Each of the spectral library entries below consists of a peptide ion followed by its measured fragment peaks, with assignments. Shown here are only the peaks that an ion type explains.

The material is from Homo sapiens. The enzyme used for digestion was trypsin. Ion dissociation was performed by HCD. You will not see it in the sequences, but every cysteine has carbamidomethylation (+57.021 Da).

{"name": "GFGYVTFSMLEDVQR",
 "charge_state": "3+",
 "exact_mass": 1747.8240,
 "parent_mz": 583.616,
 "mz_array": [120.081, 136.076, 175.120, 177.103, 201.124, 205.098, 221.128, 245.133, 249.124, 262.118, 286.151, 303.178, 402.247, 517.273, 646.316, 759.401, 890.436, 977.472, 1225.600],
 "intensity_array": [68, 25, 26, 69, 7, 13, 12, 6, 4, 9, 5, 10, 49, 47, 100, 80, 24, 44, 9],
 "label": ["immonium F", "immonium Y", "y1", "a2", "internal-VT", "b2", "internal-TF-CO", "internal-ML", "internal-TF", "b3", "y2-NH3", "y2", "y3", "y4", "y5", "y6", "y7", "y8", "y10"]}
Confidence in the match: confident, 99%

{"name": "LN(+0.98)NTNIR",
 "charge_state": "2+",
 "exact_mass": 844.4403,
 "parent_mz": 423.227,
 "mz_array": [158.092, 175.119, 200.140, 201.124, 216.098, 228.134, 229.118, 230.077, 271.176, 288.204, 300.166, 300.661, 330.142, 343.163, 385.222, 402.246, 485.281, 486.271, 503.294, 599.328, 600.312, 617.337, 714.354, 715.339, 732.364],
 "intensity_array": [2, 16, 2, 25, 6, 2, 20, 2, 2, 6, 4, 3, 2, 1, 4, 12, 1, 1, 18, 7, 17, 99, 7, 24, 100],
 "label": ["y1-NH3", "y1", "internal-NI-CO", "a2", "internal-NT", "internal-NI", "b2", "internal-N(+0.98)N", "y2-NH3", "y2", "y5-H2O^2+", "y5-NH3^2+", "internal-NTN", "b3", "y3-NH3", "y3", "y4-H2O", "y4-NH3", "y4", "y5-H2O", "y5-NH3", "y5", "y6-H2O", "y6-NH3", "y6"]}
Confidence in the match: confident, 99%

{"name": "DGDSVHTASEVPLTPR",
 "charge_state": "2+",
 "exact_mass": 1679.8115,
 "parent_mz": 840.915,
 "mz_array": [175.119, 237.134, 239.114, 255.145, 272.172, 288.083, 312.191, 357.104, 375.114, 456.171, 566.329, 583.247, 583.355, 595.319, 604.324, 611.241, 682.424, 694.275, 712.288, 765.319, 783.329, 811.464, 831.905, 870.357, 898.499, 969.535, 999.397, 1052.571, 1070.583, 1098.473, 1189.628, 1207.642],
 "intensity_array": [24, 12, 29, 25, 25, 19, 7, 34, 36, 15, 11, 24, 87, 36, 30, 37, 44, 8, 22, 9, 10, 18, 21, 7, 60, 91, 8, 10, 100, 13, 9, 63],
 "label": ["y1", "internal-VH", "internal-HT", "y2-NH3", "y2", "b3", "internal-PLT", "b4-H2O", "b4", "b5-H2O", "y5-NH3", "a6", "y5", "y11-H2O^2+", "y11^2+", "b6", "y6", "b7-H2O", "b7", "b8-H2O", "b8", "y7", "precursor-H2O^2+", "b9", "y8", "y9", "b10", "y10-H2O", "y10", "b11", "y11-H2O", "y11"]}
Confidence in the match: confident, 99%

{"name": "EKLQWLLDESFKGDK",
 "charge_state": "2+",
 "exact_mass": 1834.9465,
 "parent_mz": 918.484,
 "mz_array": [129.103, 147.113, 240.135, 242.151, 258.146, 262.140, 319.163, 353.222, 371.230, 428.231, 429.241, 447.257, 481.277, 482.268, 499.290, 541.315, 594.331, 667.354, 681.354, 685.369, 724.861, 733.372, 780.447, 781.439, 789.917, 798.454, 810.403, 836.923, 845.435, 853.956, 854.455, 907.430, 909.477, 911.543, 925.434, 1020.518, 1026.574, 1038.518, 1151.600, 1337.676, 1448.713, 1465.735, 1578.833],
 "intensity_array": [48, 11, 60, 21, 22, 5, 46, 21, 53, 15, 4, 21, 15, 6, 22, 4, 11, 11, 22, 5, 12, 10, 10, 6, 17, 14, 37, 14, 24, 11, 15, 5, 100, 6, 52, 5, 15, 70, 72, 89, 17, 22, 24],
 "label": ["y1-H2O", "y1", "b2-H2O", "internal-LQ", "b2", "y2", "y3", "b3-H2O", "b3", "internal-LQW", "y4-H2O", "y4", "b4-H2O", "b4-NH3", "b4", "internal-LQWL", "y5", "b5-H2O", "y6", "b5", "y12-NH3^2+", "y12^2+", "b6-H2O", "b6-NH3", "y13^2+", "b6", "y7", "b14-NH3^2+", "b14^2+", "y14^2+", "y14^2+ M+1", "y8-H2O", "precursor-H2O^2+", "b7", "y8", "y9-H2O", "b8", "y9", "y10", "y11", "y12-NH3", "y12", "y13"]}
Confidence in the match: confident, 99%

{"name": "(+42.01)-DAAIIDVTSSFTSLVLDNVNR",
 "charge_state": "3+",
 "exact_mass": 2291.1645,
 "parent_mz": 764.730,
 "mz_array": [173.129, 175.119, 183.113, 185.129, 185.165, 187.108, 199.181, 201.087, 201.123, 211.072, 213.160, 215.103, 227.176, 229.082, 229.119, 272.125, 282.109, 300.119, 316.150, 328.187, 342.202, 413.203, 502.274, 617.300, 730.385, 829.453, 942.537, 1029.570, 1130.616, 1277.684, 1364.721, 1451.749, 1552.799],
 "intensity_array": [10, 26, 6, 6, 9, 7, 22, 34, 15, 7, 6, 6, 24, 85, 13, 18, 6, 100, 8, 6, 9, 26, 23, 23, 42, 36, 12, 24, 25, 8, 11, 10, 10],
 "label": ["internal-VT-CO", "y1", "internal-VT-H2O", "internal-AI", "internal-LV-CO", "internal-DV-CO", "internal-II-CO", "a2", "internal-VT", "b2-H2O", "internal-LV", "internal-DV", "internal-II", "b2", "internal-ID", "a3", "b3-H2O", "b3", "internal-DVT", "internal-IDV", "internal-IID", "b4", "y4", "y5", "y6", "y7", "y8", "y9", "y10", "y11", "y12", "y13", "y14"]}
Confidence in the match: confident, 99%